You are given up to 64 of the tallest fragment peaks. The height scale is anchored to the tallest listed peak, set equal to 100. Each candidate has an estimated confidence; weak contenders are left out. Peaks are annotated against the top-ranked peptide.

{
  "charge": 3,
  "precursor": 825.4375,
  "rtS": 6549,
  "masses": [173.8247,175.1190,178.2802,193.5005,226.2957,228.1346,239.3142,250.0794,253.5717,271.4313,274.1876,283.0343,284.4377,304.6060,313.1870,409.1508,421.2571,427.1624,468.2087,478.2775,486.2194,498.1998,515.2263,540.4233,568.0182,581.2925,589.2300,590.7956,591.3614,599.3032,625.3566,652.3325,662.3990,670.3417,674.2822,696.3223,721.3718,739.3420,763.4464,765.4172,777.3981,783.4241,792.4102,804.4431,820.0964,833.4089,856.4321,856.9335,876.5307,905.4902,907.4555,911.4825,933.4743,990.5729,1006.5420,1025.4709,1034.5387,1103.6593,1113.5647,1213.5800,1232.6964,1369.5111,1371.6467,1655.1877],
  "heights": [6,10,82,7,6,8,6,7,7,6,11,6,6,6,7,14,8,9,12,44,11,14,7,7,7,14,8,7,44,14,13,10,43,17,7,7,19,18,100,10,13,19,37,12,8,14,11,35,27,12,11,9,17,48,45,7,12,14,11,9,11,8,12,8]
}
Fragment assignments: 175.12 [y1+ +R] | 274.19 [y2+ +V] | 421.26 [y3+ +F] | 478.28 [y4+ +G] | 591.36 [y5+ +I] | 662.40 [y6+ +A] | 763.45 [y7+ +T] | 876.53 [y8+ +I] | 990.57 [y9+ +N] | 1103.66 [y10+ +L] | 1232.70 [y11+ +E] | 486.22 [b5+] | 599.30 [b6+ +L] | 670.34 [b7+ +A] | 783.42 [b8+ +I] | 911.48 [b9+ +Q] | 1113.56 [b11+ +MA] | 1371.65 [b13+ +EE] | 468.21 [b5-H2O+] | 581.29 [b6-H2O+] | 652.33 [b7-H2O+] | 765.42 [b8-H2O+] | 228.13 [a3+] | 313.19 [internal AIQ] | 625.36 [internal PTELAI]
Top candidate: SAPTELAIQMAEELNITAIGFVR, probability 99%
Mods: none | Monoisotopic mass: 2473.2887 Da | Matched intensity: 50% | Protein's organism: Bacillus subtilis | Precursor neutral mass: 2473.291 Da | Stretches of unproven order: S1-E5, M10-A11

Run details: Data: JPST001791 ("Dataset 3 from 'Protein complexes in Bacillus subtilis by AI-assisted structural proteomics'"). Sample organism: Bacillus subtilis subsp. subtilis str. 168. Sample details: strain: 168; material: cells, soluble proteome; treatment: in-cell crosslinking with DSSO; extract: crosslinked peptides enriched by cation exchange and size exclusion chromatography. Digestion of the proteins employed trypsin. MS/MS acquired on Orbitrap Fusion Lumos.